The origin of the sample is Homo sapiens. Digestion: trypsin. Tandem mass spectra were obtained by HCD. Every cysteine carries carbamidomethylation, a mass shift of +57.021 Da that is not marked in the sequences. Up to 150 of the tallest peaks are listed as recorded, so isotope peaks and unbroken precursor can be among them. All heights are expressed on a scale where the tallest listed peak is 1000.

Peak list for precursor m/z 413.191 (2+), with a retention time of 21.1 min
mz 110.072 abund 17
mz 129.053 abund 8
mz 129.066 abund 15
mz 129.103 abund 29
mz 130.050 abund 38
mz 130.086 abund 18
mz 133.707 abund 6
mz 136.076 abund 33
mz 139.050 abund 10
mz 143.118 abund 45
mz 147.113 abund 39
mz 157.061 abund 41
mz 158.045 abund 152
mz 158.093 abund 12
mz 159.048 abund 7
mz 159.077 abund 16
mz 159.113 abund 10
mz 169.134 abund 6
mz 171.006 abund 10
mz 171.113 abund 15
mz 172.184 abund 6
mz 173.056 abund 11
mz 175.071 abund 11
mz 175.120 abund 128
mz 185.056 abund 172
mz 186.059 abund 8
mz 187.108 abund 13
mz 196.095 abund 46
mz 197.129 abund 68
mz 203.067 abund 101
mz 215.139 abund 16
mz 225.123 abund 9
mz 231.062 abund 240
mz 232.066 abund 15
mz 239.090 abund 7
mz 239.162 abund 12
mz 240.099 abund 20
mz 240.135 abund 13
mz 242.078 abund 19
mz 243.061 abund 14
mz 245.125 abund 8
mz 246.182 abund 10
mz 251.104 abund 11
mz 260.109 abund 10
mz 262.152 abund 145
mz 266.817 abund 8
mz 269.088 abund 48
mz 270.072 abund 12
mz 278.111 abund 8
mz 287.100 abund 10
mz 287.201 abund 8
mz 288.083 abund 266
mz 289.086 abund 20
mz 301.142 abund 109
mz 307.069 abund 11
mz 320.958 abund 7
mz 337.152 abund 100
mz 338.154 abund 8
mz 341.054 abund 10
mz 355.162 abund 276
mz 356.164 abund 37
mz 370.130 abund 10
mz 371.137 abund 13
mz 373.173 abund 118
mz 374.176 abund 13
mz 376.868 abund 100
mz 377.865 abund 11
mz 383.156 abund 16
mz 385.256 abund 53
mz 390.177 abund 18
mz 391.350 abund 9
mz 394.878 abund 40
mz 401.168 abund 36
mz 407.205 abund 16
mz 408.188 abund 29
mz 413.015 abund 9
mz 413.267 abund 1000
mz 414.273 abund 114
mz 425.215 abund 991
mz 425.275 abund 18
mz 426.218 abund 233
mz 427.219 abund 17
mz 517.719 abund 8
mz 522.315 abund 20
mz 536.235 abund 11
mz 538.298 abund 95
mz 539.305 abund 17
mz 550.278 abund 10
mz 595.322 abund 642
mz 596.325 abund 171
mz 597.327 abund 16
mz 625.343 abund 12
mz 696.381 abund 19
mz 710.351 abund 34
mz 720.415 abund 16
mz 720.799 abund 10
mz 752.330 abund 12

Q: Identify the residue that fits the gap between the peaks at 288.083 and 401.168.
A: The observed gap, 113.085, agrees with the residue mass of leucine or isoleucine (L/I), 113.084.

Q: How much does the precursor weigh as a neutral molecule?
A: 824.367 Da, calculated as (m/z − 1.00728) × 2.

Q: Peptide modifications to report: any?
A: Yes, modified as follows: deamidation on N1.

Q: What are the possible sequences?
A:
- N[+0.9840]DGIYSR | 99%

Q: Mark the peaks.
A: 425.215 -> y3, 595.322 -> y5, 288.083 -> b3, 231.062 -> b2, 426.218 -> y3 M+1, 596.325 -> y5 M+1, 262.152 -> y2, 175.120 -> y1, 373.173 -> a4, 203.067 -> a2, 538.298 -> y4, 143.118 -> internal GI-CO, 401.168 -> b4, 710.351 -> y6, 136.076 -> imm. Y, 408.188 -> y3-NH3, 289.086 -> b3 M+1, 427.219 -> y3 M+2, 539.305 -> y4 M+1, 597.327 -> y5 M+2, 383.156 -> b4-H2O, 407.205 -> y3-H2O, 171.113 -> internal GI, 232.066 -> b2 M+1, 374.176 -> a4 M+1, 158.093 -> y1-NH3, 270.072 -> b3-H2O, 251.104 -> internal YS, 173.056 -> internal DG, 245.125 -> y2-NH3

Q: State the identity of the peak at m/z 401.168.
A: The identity of the m/z 401.168 peak is b4: the first 4 residues (NDGI), charge 1+.

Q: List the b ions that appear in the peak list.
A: b2, b3 and b4.